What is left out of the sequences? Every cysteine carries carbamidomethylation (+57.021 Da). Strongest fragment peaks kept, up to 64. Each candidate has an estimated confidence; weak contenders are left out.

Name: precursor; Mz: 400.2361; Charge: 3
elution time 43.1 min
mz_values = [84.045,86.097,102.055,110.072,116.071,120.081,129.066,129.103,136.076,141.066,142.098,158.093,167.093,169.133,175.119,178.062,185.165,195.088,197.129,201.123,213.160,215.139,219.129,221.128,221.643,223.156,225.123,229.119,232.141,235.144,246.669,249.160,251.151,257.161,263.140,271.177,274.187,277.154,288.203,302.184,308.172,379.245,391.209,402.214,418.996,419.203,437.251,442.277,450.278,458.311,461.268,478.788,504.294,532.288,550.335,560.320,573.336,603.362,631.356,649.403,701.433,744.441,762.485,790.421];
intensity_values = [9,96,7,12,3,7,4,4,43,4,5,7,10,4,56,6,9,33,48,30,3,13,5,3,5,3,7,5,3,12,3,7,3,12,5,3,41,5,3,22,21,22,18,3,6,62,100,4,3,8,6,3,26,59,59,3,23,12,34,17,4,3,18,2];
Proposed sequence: ELGHLVLYVR - 99%
Formula: C56H91N15O14; Intensity explained: 72%; Residues the ladder does not order: E1-L2
Fragment annotation:
Imm-E-H2O	84.05
Imm-L/I	86.10
a1	102.06
Imm-H	110.07
Imm-Y	136.08
y1-NH3	158.09
int(GH-CO)	167.09
y1	175.12
int(LV-CO)	185.17
int(GH)	195.09
int(LV)	213.16
a2	215.14
y3++	219.13
int(HL-CO)	223.16
b2-H2O	225.12
int(YV-CO)	235.14
int(LY-CO)	249.16
int(HL)	251.15
y2-NH3	257.16
int(YV)	263.14
y2	274.19
int(LY)	277.15
int(LGH)	308.17
b4-H2O	419.20
y3	437.25
y7++	450.28
y8++	478.79
b5-H2O	532.29
y4	550.34
b6-H2O	631.36
y5	649.40
b7-H2O	744.44
y6	762.49

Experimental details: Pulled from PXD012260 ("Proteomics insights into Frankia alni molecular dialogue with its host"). Sample origin: Frankia alni ACN14a. The protease used was trypsin. Mass spectrometer: Q Exactive.